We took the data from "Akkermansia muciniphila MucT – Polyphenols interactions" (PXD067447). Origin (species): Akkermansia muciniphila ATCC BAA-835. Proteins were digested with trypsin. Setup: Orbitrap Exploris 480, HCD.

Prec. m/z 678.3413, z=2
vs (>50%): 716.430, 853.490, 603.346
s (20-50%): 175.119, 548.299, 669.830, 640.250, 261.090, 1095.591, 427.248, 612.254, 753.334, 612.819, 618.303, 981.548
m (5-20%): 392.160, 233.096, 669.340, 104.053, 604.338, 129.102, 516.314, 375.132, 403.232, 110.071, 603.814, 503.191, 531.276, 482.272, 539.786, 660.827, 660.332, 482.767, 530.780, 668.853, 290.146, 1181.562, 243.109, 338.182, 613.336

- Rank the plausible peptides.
  1. MENQHLSLLDR [0.99]

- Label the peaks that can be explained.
  716.43,y6
853.49,y7
603.35,y5
175.12,y1
548.30,y9++
669.83,parent-NH3++
640.25,b5
261.09,b2
1095.59,y9
427.25,y7++
612.25,a5
753.33,b6
612.82,y10++
981.55,y8
233.10,a2
669.34,parent-H2O++
104.05,imm(M)
516.31,y4
375.13,b3
403.23,y3
110.07,imm(H)
603.81,y10-H2O++
503.19,b4
482.27,y8-H2O++
539.79,y9-NH3++
482.77,y8-NH3++
290.15,y2
1181.56,b10
243.11,internal NQ
338.18,internal HLS

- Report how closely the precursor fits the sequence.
  Expected m/z 678.3404; deviation +1.3 ppm.

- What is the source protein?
  YbjN domain-containing protein (Amuc_1940, B2UNN7), residues 1 to 11.

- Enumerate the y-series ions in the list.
  y1, y2, y3, y4, y5, y6, y7, y8, y9 and y10.